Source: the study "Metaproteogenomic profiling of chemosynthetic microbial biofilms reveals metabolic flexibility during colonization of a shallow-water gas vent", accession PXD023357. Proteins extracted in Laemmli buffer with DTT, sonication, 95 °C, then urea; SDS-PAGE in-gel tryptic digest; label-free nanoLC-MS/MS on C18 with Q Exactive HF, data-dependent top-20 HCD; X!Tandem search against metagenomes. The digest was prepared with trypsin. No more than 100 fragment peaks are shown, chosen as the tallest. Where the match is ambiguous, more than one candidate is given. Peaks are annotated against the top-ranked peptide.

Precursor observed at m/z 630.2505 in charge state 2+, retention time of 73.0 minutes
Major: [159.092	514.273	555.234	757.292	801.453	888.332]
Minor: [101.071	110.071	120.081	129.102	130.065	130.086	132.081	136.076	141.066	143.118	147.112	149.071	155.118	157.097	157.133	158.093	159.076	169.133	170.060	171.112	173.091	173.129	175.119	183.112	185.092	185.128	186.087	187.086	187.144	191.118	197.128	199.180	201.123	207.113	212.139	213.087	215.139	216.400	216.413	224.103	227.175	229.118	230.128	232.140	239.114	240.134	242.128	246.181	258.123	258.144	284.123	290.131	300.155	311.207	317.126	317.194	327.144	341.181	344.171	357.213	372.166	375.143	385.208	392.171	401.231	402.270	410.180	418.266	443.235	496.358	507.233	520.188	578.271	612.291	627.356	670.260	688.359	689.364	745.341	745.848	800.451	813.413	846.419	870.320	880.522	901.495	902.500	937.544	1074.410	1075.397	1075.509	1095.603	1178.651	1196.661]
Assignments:
175.12  y1 +R
232.14  y2 +G
392.17  y3 +C(+57.02)
555.23  y4 +Y
757.29  y6 +DS
888.33  y7 +M
1074.41  y8 +W
186.09  b3 +GGA
372.17  b4 +W
375.14  y3-NH3
870.32  y7-H2O
158.09  a3
344.17  a4
230.13  AW-CO internal
258.12  AW internal
520.19  WMDS internal
136.08  Y immonium
159.09  W immonium
Top candidate: GGAWMDSYC(+57.02)GR (highly likely, 85%); GGAWMSDYC(+57.02)GR (less likely, 15%)
These differ by one swap of neighbours.
Modifications: carbamidomethylation on C9 | Formula: C52H74N16O17S2 | Calculated monoisotopic mass: 1258.4859 Da | Share of listed intensity explained: 44% | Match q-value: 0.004 | Neutral mass: 1258.486 Da